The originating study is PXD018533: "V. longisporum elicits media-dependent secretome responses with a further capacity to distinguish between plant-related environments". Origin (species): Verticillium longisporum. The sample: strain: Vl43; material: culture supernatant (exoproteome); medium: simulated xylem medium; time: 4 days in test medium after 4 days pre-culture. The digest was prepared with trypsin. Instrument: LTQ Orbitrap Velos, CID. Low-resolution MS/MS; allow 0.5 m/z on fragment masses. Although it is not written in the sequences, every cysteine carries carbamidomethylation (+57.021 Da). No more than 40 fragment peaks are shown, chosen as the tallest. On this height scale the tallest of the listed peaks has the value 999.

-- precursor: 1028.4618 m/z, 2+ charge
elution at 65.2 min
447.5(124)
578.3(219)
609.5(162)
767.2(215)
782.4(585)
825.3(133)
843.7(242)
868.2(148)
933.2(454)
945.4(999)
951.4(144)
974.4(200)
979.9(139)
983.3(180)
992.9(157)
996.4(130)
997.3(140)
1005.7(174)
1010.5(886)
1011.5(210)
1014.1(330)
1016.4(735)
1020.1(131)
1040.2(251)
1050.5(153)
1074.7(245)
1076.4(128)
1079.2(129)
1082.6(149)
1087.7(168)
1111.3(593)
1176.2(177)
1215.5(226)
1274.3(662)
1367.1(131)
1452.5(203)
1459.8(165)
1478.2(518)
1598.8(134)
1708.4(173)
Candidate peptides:
- (-17.03)-QSLYEYTTAAYGFMNWK - 0.99
Precursor error: +0.3 ppm
Share of listed intensity explained: 49%
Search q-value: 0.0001
Observed mass: 2054.909 Da
Matched peaks: 578.3 y4 | 767.2 b6 | 782.4 y6 | 868.2 b7 | 945.4 y7 | 951.4 b8-H2O | 1016.4 y8 | 1020.1 precursor-NH3^2+ | 1040.2 b9 | 1111.3 b10 | 1274.3 b11 | 1452.5 y12 | 1478.2 b13